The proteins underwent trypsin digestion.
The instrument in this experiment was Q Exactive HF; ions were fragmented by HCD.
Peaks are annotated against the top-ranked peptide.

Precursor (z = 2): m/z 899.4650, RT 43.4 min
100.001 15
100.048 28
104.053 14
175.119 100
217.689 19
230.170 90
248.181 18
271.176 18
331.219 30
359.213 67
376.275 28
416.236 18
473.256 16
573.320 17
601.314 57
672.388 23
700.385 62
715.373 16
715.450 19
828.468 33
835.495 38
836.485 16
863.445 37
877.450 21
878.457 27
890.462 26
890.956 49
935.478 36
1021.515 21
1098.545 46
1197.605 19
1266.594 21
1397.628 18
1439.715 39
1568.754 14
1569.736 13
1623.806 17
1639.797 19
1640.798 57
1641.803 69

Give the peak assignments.
* 175.119 = y1
* 230.170 = whole tag
* 359.213 = b1
* 700.385 = b5
* 601.314 = b4
* 890.956 = prec-NH3 2+
* 1098.545 = y10
* 1439.715 = y14
* 863.445 = b6
* 935.478 = y9
* 331.219 = a1
* 878.457 = y8
* 890.462 = prec-H2O 2+
* 672.388 = a5
* 1266.594 = b11
* 1021.515 = b8
* 1197.605 = y11
* 271.176 = y2-NH3
* 416.236 = b2
* 1397.628 = b12
* 1623.806 = b14
* 573.320 = a4
* 473.256 = b3
* 104.053 = immonium M

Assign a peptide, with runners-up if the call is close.
#1 [+229.1629]-EGGQVYGTMGGMLIR (prob. 99%)

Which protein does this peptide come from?
Proteasome subunit beta type-9 (Psmb9, P28077), residues 127 to 141.

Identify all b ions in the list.
b1, b2, b3, b4, b5, b6, b8, b11, b12 and b14.